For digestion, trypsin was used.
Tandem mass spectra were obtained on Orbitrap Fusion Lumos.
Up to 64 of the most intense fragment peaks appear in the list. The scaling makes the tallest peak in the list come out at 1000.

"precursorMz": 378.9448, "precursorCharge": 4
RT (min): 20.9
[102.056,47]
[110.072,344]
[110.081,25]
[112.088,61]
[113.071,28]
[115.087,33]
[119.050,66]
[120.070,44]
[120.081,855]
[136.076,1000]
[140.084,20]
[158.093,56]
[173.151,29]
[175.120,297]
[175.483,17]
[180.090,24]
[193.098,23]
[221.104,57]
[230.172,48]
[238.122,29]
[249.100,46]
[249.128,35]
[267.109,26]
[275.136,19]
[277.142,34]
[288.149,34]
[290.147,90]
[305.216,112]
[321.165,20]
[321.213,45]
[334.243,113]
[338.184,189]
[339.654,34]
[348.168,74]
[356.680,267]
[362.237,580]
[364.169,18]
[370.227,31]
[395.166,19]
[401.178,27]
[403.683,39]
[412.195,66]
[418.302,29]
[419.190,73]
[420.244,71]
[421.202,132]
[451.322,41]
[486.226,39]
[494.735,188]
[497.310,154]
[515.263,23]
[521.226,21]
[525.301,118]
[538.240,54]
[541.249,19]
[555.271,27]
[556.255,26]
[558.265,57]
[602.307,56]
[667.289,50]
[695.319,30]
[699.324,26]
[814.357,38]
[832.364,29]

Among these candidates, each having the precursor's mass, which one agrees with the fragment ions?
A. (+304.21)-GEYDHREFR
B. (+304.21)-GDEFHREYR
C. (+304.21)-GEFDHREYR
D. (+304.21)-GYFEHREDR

Selected: D, (+304.21)-GYFEHREDR.

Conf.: high, 99%
Annotated peaks: [(175.120, "y1"), (290.147, "y2"), (419.190, "y3"), (288.149, "y4 2+"), (356.680, "y5 2+"), (238.122, "y5 3+"), (421.202, "y6 2+"), (494.735, "y7 2+"), (362.237, "b1"), (525.301, "b2"), (158.093, "y1-NH3"), (401.178, "y3-H2O"), (558.265, "y4-NH3"), (695.319, "y5-NH3"), (348.168, "y5-NH3 2+"), (412.195, "y6-H2O 2+"), (486.226, "y7-NH3 2+"), (334.243, "a1"), (497.310, "a2"), (249.100, "internal EH-H2O"), (267.109, "internal EH"), (538.240, "internal HRED"), (102.056, "immonium E"), (110.072, "immonium H"), (112.088, "immonium R-NH3"), (120.081, "immonium F"), (136.076, "immonium Y"), (305.216, "cleaved tag")]